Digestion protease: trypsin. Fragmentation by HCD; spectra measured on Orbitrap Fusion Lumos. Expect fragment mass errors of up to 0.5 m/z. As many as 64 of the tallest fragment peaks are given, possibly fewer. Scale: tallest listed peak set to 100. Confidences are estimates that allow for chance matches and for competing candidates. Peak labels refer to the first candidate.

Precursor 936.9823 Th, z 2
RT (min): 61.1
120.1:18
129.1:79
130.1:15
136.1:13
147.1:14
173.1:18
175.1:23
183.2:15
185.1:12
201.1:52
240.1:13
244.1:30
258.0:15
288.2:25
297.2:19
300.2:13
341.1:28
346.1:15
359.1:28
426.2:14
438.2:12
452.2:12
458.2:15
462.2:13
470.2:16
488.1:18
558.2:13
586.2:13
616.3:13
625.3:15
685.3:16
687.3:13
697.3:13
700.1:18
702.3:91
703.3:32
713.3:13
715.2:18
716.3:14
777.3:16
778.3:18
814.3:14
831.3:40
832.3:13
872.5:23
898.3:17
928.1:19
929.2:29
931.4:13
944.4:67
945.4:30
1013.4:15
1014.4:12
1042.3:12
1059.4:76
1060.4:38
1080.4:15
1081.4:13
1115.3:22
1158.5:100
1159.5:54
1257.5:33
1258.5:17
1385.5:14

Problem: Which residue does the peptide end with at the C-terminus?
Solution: Arginine (R)

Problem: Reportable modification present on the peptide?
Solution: Yes. To report: acetylation on the N-terminus.

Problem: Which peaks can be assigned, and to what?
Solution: y1 +R 175.1, y2 +L 288.2, y6 702.3, y7 +E 831.3, y8 +L 944.4, y9 +D 1059.4, y10 +V 1158.5, y11 +V 1257.5, y12 +Q 1385.5, y15 2+ +KTE 872.5, b2 +(+42.01)-SK 258.0, b3 +T 359.1, b4 +E 488.1, b5 +Q 616.3, b6 +V 715.2, b7 +V 814.3, b8 +D 929.2, b9 +L 1042.3, b10 2+ +E 586.2, b2-H2O 240.1, b3-H2O 341.1, b4-H2O 470.2, b6-H2O 697.3, a6 687.3, parent-H2O 2+ 928.1, y6 isotope 703.3, y7 isotope 832.3, y8 isotope 945.4, y9 isotope 1060.4, y10 isotope 1159.5, y11 isotope 1258.5

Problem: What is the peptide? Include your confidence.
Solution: (+42.01)-SKTEQVVDLEPSTELR, probability 99%

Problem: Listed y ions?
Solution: y1, y2, y6, y7, y8, y9, y10, y11, y12 and y15.

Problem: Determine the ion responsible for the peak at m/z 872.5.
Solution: The signal at m/z 872.5 is annotated y15 2+: the last 15 residues (KTEQVVDLEPSTELR), charge 2+.

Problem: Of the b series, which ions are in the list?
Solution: b2, b3, b4, b5, b6, b7, b8, b9 and b10.

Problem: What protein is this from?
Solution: MSP domain-containing protein (A0A913WRG3), residues 2 to 17.